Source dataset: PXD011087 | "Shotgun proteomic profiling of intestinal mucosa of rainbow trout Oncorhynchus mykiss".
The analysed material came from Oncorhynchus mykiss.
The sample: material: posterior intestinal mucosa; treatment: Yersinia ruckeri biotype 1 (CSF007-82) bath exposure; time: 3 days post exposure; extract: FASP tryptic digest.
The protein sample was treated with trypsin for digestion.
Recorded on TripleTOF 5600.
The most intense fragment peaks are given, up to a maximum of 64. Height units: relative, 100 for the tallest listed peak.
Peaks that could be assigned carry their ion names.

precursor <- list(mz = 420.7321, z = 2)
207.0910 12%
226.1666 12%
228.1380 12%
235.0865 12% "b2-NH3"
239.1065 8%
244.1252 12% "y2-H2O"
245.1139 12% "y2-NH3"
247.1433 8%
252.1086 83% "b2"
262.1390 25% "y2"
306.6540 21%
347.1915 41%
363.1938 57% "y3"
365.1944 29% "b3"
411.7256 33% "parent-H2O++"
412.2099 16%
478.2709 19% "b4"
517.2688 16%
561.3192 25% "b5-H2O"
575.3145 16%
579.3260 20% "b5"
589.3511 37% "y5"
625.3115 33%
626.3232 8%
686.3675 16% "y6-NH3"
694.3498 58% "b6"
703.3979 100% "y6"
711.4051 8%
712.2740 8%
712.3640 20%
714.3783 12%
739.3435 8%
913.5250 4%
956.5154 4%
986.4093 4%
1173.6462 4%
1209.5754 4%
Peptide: HNLLTDK
Reliability: 99%
Mods: none
Molecular formula: C36H61N11O12
Error: -0.6 ppm
Explained intensity: 66%
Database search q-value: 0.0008
Neutral mass: 839.450 Da